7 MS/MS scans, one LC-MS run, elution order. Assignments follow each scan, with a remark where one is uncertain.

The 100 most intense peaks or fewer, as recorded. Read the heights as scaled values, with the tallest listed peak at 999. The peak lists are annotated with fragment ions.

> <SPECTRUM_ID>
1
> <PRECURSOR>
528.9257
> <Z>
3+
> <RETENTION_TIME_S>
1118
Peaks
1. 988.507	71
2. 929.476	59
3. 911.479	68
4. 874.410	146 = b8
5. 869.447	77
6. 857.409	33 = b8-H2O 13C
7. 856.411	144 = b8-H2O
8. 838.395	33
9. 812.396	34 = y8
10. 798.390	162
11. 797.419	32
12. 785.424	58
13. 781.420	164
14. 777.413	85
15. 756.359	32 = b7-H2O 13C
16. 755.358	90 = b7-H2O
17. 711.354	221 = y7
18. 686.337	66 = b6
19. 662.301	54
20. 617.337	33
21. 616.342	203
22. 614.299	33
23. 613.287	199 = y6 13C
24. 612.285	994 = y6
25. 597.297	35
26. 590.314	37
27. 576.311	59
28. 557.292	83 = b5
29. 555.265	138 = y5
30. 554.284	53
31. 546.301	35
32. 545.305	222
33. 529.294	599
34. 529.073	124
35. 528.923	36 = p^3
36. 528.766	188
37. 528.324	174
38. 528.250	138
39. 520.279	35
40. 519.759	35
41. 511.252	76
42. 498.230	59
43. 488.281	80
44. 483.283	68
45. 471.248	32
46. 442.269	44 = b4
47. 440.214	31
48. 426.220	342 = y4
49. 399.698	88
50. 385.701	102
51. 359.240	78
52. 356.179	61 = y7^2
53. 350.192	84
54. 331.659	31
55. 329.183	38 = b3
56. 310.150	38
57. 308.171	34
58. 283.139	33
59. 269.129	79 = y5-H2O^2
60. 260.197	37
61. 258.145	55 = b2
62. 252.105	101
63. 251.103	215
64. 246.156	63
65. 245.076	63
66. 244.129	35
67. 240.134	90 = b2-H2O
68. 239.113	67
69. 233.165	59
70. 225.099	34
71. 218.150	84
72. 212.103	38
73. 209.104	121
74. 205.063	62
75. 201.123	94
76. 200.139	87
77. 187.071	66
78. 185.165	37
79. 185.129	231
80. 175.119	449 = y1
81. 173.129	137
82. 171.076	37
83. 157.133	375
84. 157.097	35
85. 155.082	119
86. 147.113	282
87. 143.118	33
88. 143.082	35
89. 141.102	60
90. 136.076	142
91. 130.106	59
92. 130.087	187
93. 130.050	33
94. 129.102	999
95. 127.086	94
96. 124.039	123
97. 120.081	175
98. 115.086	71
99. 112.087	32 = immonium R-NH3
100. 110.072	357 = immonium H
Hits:
  KEALN(+0.98)ESTVGEGGHR | 99%

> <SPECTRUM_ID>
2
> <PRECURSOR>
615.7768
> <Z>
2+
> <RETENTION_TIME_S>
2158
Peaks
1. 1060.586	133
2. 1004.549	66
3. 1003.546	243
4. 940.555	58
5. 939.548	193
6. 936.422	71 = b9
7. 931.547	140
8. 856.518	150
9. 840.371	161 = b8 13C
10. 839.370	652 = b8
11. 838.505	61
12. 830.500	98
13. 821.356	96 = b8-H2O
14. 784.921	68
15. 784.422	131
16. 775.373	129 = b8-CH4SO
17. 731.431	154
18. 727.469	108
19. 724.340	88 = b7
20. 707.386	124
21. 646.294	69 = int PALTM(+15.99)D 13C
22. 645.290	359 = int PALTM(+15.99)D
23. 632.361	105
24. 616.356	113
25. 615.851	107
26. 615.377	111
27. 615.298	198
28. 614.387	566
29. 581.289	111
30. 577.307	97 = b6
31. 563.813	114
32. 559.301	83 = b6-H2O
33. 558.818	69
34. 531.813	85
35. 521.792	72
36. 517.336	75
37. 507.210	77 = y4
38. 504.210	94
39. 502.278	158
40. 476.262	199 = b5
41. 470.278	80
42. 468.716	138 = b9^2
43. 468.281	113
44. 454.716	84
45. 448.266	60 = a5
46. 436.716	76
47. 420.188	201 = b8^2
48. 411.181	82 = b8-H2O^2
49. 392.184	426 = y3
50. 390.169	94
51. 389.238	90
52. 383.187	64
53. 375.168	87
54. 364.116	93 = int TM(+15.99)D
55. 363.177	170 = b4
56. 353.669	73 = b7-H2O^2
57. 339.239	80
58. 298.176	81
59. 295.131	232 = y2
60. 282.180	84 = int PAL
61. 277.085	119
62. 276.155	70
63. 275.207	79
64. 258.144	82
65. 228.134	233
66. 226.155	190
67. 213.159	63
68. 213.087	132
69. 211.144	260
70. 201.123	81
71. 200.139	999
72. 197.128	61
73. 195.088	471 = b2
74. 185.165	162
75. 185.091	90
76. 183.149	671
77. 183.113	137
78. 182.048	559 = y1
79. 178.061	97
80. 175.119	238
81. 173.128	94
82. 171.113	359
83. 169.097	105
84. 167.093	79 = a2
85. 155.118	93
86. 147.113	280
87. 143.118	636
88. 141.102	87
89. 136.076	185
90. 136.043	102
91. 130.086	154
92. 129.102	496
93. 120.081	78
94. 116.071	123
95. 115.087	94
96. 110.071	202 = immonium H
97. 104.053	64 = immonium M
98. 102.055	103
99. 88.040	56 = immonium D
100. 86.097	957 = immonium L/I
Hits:
  GHPALTM(+15.99)DPIM(+31.99) | 90%

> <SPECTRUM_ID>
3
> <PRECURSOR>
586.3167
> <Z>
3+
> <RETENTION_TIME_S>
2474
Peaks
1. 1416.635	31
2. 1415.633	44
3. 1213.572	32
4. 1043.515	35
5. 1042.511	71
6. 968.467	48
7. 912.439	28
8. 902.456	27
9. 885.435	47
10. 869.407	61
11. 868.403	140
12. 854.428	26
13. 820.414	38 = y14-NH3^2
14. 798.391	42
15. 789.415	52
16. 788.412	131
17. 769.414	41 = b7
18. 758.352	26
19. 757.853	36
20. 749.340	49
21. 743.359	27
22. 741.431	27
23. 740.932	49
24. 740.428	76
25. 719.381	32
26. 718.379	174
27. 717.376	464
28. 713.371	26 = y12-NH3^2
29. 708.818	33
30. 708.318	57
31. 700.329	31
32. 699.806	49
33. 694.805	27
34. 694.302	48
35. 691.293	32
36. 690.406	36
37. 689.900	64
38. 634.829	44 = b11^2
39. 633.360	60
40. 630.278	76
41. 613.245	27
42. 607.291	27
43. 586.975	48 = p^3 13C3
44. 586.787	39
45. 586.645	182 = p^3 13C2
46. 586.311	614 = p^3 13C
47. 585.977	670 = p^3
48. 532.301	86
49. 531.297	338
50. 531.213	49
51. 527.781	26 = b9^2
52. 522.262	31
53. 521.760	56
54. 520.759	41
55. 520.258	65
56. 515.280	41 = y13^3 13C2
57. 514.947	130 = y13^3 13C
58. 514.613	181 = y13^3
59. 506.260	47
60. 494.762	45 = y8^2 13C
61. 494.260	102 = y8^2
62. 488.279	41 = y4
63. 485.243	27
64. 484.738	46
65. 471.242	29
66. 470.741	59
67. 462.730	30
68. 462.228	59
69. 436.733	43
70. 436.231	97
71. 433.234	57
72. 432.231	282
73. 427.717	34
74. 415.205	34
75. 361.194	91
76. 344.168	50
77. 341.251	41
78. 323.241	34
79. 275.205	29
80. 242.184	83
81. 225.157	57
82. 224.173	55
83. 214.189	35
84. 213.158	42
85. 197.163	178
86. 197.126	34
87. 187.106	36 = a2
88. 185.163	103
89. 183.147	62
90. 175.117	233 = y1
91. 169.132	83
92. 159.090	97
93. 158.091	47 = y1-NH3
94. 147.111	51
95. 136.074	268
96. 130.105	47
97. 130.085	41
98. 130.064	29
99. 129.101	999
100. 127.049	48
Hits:
  VDVLRGEERVDELAR with an M+1 precursor | 85%

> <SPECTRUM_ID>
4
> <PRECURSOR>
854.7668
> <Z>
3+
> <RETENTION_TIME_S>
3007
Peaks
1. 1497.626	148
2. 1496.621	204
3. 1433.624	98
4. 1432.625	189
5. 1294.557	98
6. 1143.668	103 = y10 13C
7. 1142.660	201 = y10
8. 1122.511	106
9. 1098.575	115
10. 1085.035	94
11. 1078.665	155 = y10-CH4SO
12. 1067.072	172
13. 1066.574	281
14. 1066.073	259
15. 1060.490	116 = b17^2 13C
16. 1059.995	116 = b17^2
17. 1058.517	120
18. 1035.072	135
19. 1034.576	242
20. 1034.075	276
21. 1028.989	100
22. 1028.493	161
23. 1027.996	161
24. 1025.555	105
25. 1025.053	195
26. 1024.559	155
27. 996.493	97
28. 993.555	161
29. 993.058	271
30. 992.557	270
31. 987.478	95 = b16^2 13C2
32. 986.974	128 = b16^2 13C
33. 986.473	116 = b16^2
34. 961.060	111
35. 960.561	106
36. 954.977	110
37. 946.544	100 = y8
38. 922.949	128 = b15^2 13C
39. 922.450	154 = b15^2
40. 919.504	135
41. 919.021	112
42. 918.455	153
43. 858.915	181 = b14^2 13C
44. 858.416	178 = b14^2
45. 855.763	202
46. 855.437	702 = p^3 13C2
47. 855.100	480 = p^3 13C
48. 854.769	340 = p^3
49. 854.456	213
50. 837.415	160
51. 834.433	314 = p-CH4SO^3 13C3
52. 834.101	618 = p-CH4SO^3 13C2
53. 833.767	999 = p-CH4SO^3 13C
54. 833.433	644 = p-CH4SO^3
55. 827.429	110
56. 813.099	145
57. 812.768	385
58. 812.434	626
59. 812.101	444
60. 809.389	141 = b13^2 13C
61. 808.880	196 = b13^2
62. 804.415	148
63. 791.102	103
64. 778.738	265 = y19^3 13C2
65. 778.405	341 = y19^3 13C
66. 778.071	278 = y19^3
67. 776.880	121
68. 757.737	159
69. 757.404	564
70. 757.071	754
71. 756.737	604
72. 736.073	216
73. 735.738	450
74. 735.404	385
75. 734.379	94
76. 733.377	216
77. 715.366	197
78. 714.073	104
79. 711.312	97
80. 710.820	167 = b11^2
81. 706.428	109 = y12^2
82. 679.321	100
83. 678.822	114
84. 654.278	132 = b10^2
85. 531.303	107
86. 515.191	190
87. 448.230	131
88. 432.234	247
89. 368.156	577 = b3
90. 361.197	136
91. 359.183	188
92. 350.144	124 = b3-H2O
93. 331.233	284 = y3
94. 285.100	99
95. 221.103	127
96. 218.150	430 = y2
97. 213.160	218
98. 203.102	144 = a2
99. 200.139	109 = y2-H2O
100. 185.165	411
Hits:
  TEHMFM(+31.99)QVDRLPVVQQM(+15.99)ILAK | 70%
  TEHM(+31.99)FMQVDRLPVVQQM(+15.99)ILAK | 20%

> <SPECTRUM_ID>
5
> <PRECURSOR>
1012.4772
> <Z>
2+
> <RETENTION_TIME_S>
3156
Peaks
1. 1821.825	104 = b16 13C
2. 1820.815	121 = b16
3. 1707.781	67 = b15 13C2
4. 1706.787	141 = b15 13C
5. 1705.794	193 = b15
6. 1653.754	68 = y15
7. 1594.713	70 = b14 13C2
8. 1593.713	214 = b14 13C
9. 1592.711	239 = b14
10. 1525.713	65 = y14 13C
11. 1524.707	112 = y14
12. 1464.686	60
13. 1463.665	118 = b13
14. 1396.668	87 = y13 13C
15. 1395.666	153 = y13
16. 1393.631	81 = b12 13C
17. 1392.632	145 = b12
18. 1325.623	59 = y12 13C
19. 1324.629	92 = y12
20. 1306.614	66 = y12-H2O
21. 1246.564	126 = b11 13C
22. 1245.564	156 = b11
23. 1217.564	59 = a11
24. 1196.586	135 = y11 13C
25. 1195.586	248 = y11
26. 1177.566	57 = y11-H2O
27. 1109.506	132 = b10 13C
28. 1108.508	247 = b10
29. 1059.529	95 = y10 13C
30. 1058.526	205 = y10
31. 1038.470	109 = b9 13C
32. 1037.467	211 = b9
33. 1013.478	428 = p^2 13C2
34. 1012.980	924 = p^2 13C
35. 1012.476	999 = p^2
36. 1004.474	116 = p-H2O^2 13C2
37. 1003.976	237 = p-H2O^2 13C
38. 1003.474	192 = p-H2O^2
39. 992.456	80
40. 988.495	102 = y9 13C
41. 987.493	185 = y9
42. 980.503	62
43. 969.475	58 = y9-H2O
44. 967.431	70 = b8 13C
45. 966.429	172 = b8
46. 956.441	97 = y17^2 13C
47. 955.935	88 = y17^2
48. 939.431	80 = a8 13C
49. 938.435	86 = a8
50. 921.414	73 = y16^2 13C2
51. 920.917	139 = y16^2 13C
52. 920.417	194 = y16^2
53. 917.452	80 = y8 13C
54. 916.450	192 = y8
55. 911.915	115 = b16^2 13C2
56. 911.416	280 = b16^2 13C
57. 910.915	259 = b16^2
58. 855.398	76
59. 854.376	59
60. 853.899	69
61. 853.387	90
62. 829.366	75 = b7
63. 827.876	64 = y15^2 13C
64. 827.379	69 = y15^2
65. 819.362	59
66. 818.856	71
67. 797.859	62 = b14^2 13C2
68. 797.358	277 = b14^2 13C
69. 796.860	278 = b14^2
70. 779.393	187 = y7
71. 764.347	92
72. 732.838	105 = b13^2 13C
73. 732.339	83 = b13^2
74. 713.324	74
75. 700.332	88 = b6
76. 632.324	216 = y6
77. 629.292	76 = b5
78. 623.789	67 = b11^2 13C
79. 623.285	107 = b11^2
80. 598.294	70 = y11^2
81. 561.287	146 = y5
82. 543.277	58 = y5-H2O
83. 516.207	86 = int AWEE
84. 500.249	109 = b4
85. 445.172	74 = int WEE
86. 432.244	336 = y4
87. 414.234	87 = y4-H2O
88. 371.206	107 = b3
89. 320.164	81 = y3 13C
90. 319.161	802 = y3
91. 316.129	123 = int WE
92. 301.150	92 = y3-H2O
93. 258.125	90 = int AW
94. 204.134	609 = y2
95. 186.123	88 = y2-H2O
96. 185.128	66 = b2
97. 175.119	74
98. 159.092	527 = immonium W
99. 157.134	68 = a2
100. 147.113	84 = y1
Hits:
  IAWEEAEHAAHFAELN(+0.98)GK | 99%

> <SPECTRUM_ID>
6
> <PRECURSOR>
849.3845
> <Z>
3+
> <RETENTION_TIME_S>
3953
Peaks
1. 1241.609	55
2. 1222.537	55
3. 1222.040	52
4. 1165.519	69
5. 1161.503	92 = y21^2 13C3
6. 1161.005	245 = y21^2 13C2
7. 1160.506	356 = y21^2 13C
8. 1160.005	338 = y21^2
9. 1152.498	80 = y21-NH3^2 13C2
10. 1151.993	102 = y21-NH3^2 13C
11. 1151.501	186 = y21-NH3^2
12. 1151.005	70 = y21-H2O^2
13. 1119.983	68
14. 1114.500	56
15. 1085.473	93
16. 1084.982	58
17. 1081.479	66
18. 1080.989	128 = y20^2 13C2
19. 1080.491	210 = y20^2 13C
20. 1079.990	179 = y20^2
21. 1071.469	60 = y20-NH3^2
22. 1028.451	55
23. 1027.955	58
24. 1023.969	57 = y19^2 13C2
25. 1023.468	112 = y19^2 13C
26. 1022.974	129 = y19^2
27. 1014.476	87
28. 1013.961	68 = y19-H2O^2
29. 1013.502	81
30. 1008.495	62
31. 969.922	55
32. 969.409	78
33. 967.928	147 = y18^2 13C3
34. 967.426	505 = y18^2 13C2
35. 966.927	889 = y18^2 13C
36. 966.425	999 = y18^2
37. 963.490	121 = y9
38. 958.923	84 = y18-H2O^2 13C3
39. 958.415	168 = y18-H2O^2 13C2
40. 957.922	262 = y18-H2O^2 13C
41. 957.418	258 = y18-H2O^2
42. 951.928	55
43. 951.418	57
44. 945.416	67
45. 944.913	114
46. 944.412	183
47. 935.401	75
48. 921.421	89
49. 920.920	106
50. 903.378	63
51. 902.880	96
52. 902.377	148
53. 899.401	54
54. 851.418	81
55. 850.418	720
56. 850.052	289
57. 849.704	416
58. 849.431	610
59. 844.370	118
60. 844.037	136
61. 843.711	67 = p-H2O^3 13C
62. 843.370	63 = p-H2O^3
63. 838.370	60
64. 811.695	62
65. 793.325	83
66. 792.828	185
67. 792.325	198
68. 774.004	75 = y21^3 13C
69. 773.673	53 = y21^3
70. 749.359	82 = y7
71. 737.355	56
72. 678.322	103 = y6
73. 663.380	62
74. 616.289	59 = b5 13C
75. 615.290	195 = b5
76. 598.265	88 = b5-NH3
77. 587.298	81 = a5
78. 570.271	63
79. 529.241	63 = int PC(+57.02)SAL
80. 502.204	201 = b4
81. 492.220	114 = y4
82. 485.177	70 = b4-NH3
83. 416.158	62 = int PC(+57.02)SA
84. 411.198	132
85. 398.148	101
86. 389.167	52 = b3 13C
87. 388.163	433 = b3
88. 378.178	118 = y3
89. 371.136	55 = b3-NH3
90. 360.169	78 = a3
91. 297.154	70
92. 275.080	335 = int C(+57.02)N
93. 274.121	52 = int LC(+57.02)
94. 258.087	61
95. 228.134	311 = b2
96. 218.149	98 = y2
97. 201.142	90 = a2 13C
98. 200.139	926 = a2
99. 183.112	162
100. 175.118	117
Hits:
  NLC(+57.02)NIPC(+57.02)SALLSSDITASVNC(+57.02)AK + a calcium ion in place of two protons (+37.947 Da) (site open) | 90%

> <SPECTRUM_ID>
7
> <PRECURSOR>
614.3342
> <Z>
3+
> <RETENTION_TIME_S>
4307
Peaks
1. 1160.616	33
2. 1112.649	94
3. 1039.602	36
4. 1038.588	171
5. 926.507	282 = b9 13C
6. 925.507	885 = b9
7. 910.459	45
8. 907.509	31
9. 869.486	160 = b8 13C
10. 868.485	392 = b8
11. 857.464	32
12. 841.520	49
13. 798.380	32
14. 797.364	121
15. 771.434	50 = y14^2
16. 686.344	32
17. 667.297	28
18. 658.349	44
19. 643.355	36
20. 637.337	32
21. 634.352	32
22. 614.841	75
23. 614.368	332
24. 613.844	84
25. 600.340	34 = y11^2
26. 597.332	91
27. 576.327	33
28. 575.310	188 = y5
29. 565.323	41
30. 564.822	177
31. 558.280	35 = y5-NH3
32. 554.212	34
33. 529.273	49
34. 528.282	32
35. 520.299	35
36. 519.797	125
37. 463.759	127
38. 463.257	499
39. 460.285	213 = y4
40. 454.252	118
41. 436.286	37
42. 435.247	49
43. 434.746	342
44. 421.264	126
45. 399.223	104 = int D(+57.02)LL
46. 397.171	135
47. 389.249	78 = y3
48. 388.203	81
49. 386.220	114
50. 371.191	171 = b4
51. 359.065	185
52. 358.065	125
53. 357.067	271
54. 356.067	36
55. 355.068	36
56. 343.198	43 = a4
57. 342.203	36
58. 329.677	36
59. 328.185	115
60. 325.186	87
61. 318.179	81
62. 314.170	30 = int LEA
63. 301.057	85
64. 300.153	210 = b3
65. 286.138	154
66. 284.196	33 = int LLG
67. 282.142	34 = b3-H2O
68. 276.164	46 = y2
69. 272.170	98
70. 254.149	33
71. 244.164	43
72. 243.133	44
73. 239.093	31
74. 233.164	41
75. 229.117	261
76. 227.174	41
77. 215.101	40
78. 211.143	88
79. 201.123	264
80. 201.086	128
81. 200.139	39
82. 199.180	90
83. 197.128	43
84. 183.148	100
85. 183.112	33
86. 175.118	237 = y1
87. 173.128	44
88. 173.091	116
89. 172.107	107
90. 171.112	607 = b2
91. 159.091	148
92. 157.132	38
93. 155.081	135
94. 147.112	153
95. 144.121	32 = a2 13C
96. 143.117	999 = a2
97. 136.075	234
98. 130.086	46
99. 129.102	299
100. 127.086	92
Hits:
  GLEAVD(+57.02)LLGPLMDAITR | 55%
  GLEAVDLLGPLM(+57.02)DAITR | 15%

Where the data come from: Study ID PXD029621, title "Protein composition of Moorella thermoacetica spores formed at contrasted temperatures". Sample origin: Moorella thermoacetica ATCC 39073. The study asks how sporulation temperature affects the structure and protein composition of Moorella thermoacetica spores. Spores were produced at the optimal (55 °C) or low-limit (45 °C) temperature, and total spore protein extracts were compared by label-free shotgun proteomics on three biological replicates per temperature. The sample: strain: ATCC 39073; material: spores; treatment: sporulation at 55 °C; medium: meat liver agar; extract: total spore protein extract. Cleavage enzyme: trypsin. The peptide ions were fragmented by HCD; the mass spectrometer was Exactive Plus.